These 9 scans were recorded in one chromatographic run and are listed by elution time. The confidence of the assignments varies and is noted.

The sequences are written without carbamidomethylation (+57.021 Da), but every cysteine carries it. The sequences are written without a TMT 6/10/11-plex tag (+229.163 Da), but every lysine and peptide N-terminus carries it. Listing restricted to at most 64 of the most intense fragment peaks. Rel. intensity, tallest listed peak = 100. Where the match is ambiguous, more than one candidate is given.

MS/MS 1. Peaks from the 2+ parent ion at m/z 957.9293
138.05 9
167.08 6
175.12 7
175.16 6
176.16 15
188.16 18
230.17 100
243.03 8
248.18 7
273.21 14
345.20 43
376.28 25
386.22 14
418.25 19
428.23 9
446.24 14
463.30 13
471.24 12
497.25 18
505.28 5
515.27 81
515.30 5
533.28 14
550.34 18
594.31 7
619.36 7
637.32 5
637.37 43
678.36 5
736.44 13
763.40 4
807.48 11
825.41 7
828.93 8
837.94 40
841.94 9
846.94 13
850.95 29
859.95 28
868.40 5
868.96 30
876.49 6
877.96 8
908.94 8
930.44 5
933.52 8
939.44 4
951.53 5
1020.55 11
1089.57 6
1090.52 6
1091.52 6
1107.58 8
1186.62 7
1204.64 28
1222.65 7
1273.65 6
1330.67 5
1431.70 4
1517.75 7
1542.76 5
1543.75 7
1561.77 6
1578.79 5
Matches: {"DTS[+79.9663]PSS[+79.9663]GSAVSSSK": 0.45, "DTS[+79.9663]PSSGS[+79.9663]AVSSSK": 0.40, "DTS[+79.9663]PS[+79.9663]SGSAVSSSK": 0.10}
Positional isomers that this scan does not fully resolve.
Fragment ions under the best match:
intact tag: 230.17
b1: 345.20
y1: 376.28
a2: 418.25
b2-H2O: 428.23
b2: 446.24
y2: 463.30
b3-H3PO4: 515.27
y3: 550.34
y4-H2O: 619.36
y4: 637.37
y5: 736.44
y6: 807.48
y7-H2O: 876.49
precursor-H3PO4 2+: 908.94
y8-H2O: 933.52
y8: 951.53
y9-H3PO4: 1020.55
y10-H3PO4: 1107.58
y11-H3PO4: 1204.64

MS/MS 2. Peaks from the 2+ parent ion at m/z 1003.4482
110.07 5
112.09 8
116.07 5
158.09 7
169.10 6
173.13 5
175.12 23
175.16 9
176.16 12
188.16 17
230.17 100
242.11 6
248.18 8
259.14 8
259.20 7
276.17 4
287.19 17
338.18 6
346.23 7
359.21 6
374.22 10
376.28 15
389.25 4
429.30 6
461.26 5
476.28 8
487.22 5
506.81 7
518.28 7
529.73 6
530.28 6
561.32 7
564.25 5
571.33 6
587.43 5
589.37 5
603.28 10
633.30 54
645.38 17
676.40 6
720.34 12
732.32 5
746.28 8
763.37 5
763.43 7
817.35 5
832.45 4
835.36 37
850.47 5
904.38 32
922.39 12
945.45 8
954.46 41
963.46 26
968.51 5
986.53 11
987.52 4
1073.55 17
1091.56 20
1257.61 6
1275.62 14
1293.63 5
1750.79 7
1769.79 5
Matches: {"GSSGDSDSPGS[+79.9663]SSLSLTR": 0.80, "GSSGDSDSPGSS[+79.9663]SLSLTR": 0.05, "GSSGDSDS[+79.9663]PGSSSLSLTR": 0.05}
Positional isomers that this scan does not fully resolve.
Fragment ions under the best match:
imm R-NH3: 112.09
y1-NH3: 158.09
y1: 175.12
intact tag: 230.17
int. SPG: 242.11
y2-NH3: 259.14
a1: 259.20
y2: 276.17
b1: 287.19
a2: 346.23
b2: 374.22
y3: 389.25
b3: 461.26
y4: 476.28
b4: 518.28
y5: 589.37
b5: 633.30
y6: 676.40
b6: 720.34
y7: 763.43
b7-H2O: 817.35
y8-H3PO4: 832.45
b7: 835.36
b8-H2O: 904.38
b8: 922.39
precursor-H3PO4 2+: 954.46
y10-H3PO4: 986.53
y11-H3PO4: 1073.55
y13-H3PO4: 1275.62

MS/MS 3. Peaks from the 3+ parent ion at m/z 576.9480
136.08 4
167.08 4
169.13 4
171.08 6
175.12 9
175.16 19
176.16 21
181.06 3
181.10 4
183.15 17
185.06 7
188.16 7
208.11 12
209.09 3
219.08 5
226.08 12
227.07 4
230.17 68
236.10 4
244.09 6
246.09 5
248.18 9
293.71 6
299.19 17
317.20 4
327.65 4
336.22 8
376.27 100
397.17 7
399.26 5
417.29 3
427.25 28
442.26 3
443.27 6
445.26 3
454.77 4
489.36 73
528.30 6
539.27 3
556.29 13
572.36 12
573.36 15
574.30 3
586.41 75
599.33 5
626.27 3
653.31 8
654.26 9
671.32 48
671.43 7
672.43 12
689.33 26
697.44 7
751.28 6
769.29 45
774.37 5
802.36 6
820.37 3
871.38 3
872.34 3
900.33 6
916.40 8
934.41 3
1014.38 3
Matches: {"S[+79.9663]QEDMNEPLK": 0.99}
Fragment ions:
int. NE-H2O: 226.08
intact tag: 230.17
int. NE: 244.09
int. MN: 246.09
y3 2+: 293.71
y1: 376.27
b1: 397.17
b2-H3PO4: 427.25
y2: 489.36
b3-H3PO4: 556.29
y3: 586.41
a3: 626.27
b3: 654.26
b4-H3PO4: 671.32
y4-H2O: 697.44
b4-H2O: 751.28
b4: 769.29
b5-H3PO4: 802.36
a5: 872.34
b5: 900.33
b6-H3PO4: 916.40
b6: 1014.38

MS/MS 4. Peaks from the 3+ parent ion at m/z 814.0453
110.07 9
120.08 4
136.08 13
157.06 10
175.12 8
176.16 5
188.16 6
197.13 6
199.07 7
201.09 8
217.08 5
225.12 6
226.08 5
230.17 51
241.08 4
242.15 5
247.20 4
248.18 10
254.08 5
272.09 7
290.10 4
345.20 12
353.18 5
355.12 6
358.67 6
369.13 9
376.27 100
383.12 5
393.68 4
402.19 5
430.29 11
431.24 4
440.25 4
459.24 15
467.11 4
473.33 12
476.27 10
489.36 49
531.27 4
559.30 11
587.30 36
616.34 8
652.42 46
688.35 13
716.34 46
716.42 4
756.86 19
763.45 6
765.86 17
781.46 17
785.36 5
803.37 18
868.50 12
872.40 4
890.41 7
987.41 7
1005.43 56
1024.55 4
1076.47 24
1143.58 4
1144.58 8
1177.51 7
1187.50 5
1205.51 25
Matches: {"DNQESSDAELS[+79.9663]SSEYIK": 0.60, "DNQESSDAELSS[+79.9663]SEYIK": 0.35}
Positional isomers that this scan does not fully resolve.
Fragment ions under the best match:
imm Y: 136.08
int. ES-H2O: 199.07
int. AE: 201.09
int. ES: 217.08
intact tag: 230.17
int. SSD-H2O: 272.09
int. SSD: 290.10
b1: 345.20
y1: 376.27
a2: 431.24
b2: 459.24
y2: 489.36
a3: 559.30
b3: 587.30
y3: 652.42
a4: 688.35
b4: 716.34
y4-H2O: 763.45
y4: 781.46
b5-H2O: 785.36
b5: 803.37
y5: 868.50
b6-H2O: 872.40
b6: 890.41
b7-H2O: 987.41
b7: 1005.43
y7-H3PO4: 1024.55
b8: 1076.47
a9: 1177.51
b9-H2O: 1187.50
b9: 1205.51

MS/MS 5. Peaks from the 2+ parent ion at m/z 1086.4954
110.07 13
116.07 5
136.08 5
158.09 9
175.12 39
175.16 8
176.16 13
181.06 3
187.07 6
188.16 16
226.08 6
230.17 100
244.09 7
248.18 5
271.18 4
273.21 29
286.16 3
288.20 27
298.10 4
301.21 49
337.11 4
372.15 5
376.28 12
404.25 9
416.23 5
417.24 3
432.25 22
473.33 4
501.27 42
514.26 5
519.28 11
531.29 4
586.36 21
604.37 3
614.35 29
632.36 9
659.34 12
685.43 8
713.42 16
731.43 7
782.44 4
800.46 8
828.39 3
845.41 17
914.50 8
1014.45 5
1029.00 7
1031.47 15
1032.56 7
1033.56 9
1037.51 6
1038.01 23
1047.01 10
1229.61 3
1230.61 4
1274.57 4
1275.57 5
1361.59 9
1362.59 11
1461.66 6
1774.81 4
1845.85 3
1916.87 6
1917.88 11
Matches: {"AMSLVS[+79.9663]NEGEGEQNEIR": 0.80, "AMS[+79.9663]LVSNEGEGEQNEIR": 0.15}
Positional isomers that this scan does not fully resolve.
Fragment ions under the best match:
y1-NH3: 158.09
y1: 175.12
int. EG: 187.07
int. NE-H2O: 226.08
intact tag: 230.17
int. NE: 244.09
y2-NH3: 271.18
a1: 273.21
y2: 288.20
b1: 301.21
int. EQN: 372.15
a2: 404.25
y3: 417.24
b2: 432.25
b3-H2O: 501.27
y4-NH3: 514.26
b3: 519.28
y4: 531.29
a4: 604.37
b4-H2O: 614.35
b4: 632.36
y5: 659.34
b5-H2O: 713.42
b5: 731.43
b6-H3PO4: 800.46
y7-NH3: 828.39
y7: 845.41
b7-H3PO4: 914.50
y9-NH3: 1014.45
y9: 1031.47
precursor-H3PO4 2+: 1037.51
b10-H3PO4: 1229.61
b10-H3PO4 iso1: 1230.61
y11: 1274.57
y11 iso1: 1275.57

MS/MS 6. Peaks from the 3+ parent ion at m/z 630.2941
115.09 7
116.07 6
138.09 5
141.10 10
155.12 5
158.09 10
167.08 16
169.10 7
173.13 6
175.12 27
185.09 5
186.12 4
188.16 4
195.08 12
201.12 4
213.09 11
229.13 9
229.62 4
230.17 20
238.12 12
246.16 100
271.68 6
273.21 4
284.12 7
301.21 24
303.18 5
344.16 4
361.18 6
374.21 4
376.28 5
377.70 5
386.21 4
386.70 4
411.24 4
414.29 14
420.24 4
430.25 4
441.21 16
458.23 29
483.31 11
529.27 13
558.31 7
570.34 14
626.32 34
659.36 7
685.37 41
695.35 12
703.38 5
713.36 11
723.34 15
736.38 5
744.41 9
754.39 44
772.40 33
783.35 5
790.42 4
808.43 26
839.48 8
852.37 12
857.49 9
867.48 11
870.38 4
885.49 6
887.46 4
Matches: {"ALS[+79.9663]SDSILS[+79.9663]PAPDAR": 0.60, "ALSS[+79.9663]DSILS[+79.9663]PAPDAR": 0.35}
Positional isomers that this scan does not fully resolve.
Fragment ions under the best match:
int. PA-CO: 141.10
y1-NH3: 158.09
int. PA: 169.10
int. SI-CO: 173.13
y1: 175.12
int. PD-CO: 185.09
int. SI: 201.12
int. PD: 213.09
y2-NH3: 229.13
y4 2+: 229.62
intact tag: 230.17
y2: 246.16
a1: 273.21
int. APD: 284.12
b1: 301.21
y3-NH3: 344.16
y3: 361.18
b2: 414.29
y4-NH3: 441.21
y4: 458.23
b3-H3PO4: 483.31
y5: 529.27
b4-H3PO4: 570.34
y6: 626.32
b5-H3PO4: 685.37
y7-H3PO4: 695.35
b6-H3PO4: 772.40
b5: 783.35
y8-H3PO4: 808.43
b6-H2O: 852.37
b6: 870.38
b7-H3PO4: 885.49

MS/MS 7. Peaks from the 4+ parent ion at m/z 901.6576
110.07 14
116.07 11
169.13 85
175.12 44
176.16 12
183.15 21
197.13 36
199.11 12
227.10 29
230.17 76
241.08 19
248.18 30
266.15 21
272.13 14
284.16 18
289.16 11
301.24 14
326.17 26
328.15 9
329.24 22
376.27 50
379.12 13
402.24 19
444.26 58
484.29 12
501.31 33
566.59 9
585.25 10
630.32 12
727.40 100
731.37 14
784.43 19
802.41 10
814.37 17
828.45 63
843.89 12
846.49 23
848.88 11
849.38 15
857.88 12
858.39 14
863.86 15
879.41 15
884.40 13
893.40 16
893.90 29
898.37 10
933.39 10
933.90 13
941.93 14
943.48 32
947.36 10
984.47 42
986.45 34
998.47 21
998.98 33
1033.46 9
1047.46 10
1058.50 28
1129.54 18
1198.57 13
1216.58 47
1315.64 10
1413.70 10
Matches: {"VDGETAS[+79.9663]DSESRAES[+79.9663]APLPVSADDTPEVLNR": 0.35, "VDGETAS[+79.9663]DSES[+79.9663]RAESAPLPVSADDTPEVLNR": 0.20, "VDGETAS[+79.9663]DS[+79.9663]ESRAESAPLPVSADDTPEVLNR": 0.15, "VDGETASDS[+79.9663]ESRAES[+79.9663]APLPVSADDTPEVLNR": 0.10}
Positional isomers that this scan does not fully resolve.
Fragment ions under the best match:
int. PV-CO: 169.13
y1: 175.12
int. PV: 197.13
int. TP: 199.11
int. PE: 227.10
intact tag: 230.17
int. PVS-H2O: 266.15
y2-NH3: 272.13
int. PVS: 284.16
y2: 289.16
a1: 301.24
int. PEV: 326.17
int. TPE: 328.15
b1: 329.24
y3: 402.24
b2: 444.26
y4-NH3: 484.29
y4: 501.31
int. PVSADD: 585.25
b4: 630.32
y6: 727.40
b5: 731.37
b6: 802.41
y7: 828.45
y8: 943.48
b15-NH3 2+: 947.36
b8-H3PO4: 986.45
b18-H3PO4 2+: 1047.46
y9: 1058.50
y10: 1129.54
y11-H2O: 1198.57
y11: 1216.58
y12: 1315.64

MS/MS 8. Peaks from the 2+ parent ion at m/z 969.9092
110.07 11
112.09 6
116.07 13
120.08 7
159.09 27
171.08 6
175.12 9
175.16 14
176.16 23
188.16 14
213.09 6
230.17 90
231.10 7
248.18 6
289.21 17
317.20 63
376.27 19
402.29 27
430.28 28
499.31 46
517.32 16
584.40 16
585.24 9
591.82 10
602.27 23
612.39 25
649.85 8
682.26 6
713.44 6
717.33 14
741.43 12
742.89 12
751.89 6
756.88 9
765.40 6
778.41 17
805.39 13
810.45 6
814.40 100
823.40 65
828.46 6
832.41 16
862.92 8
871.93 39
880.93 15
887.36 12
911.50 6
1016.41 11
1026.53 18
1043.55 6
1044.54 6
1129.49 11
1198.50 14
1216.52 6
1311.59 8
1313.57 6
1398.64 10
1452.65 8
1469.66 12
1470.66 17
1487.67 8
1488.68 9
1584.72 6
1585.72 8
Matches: {"SLS[+79.9663]LEST[+79.9663]DRGSWDP": 0.30, "SLS[+79.9663]LESTDRGS[+79.9663]WDP": 0.20, "SLSLES[+79.9663]T[+79.9663]DRGSWDP": 0.20, "SLSLES[+79.9663]TDRGS[+79.9663]WDP": 0.15}
Positional isomers that this scan does not fully resolve.
Fragment ions under the best match:
imm R-NH3: 112.09
y1: 116.07
imm W: 159.09
y2-H2O: 213.09
intact tag: 230.17
y2: 231.10
a1: 289.21
b1: 317.20
a2: 402.29
b2: 430.28
b3-H3PO4: 499.31
b4-H3PO4: 612.39
y6: 717.33
b5-H3PO4: 741.43
b6-H3PO4: 828.46

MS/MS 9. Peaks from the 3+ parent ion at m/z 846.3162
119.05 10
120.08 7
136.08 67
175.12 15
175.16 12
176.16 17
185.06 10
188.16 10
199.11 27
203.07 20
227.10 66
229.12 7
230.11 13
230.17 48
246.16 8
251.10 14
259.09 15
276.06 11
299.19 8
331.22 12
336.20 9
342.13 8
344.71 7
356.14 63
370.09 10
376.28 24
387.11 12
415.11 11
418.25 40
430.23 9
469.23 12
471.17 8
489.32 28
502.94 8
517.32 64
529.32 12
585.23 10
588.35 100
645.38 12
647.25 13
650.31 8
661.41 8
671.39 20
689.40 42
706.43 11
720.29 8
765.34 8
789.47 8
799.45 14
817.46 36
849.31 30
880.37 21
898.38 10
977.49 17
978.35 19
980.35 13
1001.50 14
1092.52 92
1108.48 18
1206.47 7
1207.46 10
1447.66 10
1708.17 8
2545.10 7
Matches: {"S[+79.9663]MGYDDLDYGMMSDY[+79.9663]GTAR": 0.99}
Fragment ions:
imm Y: 136.08
y1: 175.12
intact tag: 230.17
y2: 246.16
b2-H3PO4: 430.23
b3: 585.23
y5: 647.25
b4-H3PO4: 650.31
b5-H3PO4: 765.34
y7: 849.31
b6-H3PO4: 880.37
b6: 978.35
y8: 980.35
b8-H3PO4: 1108.48
b8: 1206.47
b8 iso1: 1207.46

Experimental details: The sample under study is from Homo sapiens. Sample details: strain: KKU-213; material: biliary tract cancer cells; extract: IMAC phosphopeptide enrichment. Protease used: trypsin. For these measurements the instrument was Q Exactive.